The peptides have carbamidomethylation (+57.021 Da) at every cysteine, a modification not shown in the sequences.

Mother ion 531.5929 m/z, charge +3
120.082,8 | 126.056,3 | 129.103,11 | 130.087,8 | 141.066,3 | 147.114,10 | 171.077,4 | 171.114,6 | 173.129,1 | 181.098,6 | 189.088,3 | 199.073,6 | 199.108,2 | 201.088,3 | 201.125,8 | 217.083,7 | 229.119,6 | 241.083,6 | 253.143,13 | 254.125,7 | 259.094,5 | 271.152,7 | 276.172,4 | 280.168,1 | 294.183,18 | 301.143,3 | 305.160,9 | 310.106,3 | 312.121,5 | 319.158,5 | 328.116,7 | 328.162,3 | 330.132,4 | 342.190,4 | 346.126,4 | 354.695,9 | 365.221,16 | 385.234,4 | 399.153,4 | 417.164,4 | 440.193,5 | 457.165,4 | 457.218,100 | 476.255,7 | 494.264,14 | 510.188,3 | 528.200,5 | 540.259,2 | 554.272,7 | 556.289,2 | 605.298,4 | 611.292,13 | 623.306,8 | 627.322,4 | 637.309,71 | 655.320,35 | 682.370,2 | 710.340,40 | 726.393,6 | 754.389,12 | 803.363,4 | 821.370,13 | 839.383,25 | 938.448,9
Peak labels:
- 120.082: imm(F)
- 129.103: y1-H2O
- 130.087: y1-NH3
- 147.114: y1
- 171.114: internal PT-CO
- 173.129: internal TV-CO
- 181.098: internal PT-H2O
- 189.088: internal ES-CO
- 199.073: internal ES-H2O
- 199.108: internal PT
- 201.088: internal EA
- 201.125: internal TV
- 217.083: internal ES
- 229.119: internal VE
- 241.083: internal EE-H2O
- 253.143: b2-H2O
- 254.125: b2-NH3
- 259.094: internal EE
- 271.152: b2
- 276.172: y2-H2O
- 294.183: y2
- 312.121: internal EEA-H2O
- 319.158: b6-H2O++
- 328.116: internal ESE-H2O
- 328.162: b6++
- 330.132: internal EEA
- 342.190: b3
- 346.126: internal ESE
- 365.221: y3
- 417.164: internal SEEA
- 440.193: b4-NH3
- 457.218: b4
- 476.255: y4-H2O
- 494.264: y4
- 554.272: b5
- 605.298: y5-H2O
- 623.306: y5
- 627.322: a6
- 637.309: b6-H2O
- 655.320: b6
- 710.340: y6
- 726.393: a7
- 754.389: b7
- 821.370: y7-H2O
- 839.383: y7
- 938.448: y8
Proposed peptide: [+43.0058]-ARADPTVESEEAFK
Certainty: 99%
Formula: C67H105N19O26; Bond coverage: 12 of 13; Neutral mass: 1591.757 Da

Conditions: The sample comes from Homo sapiens. The peptides come from proteins digested with trypsin. Fragmentation type: HCD.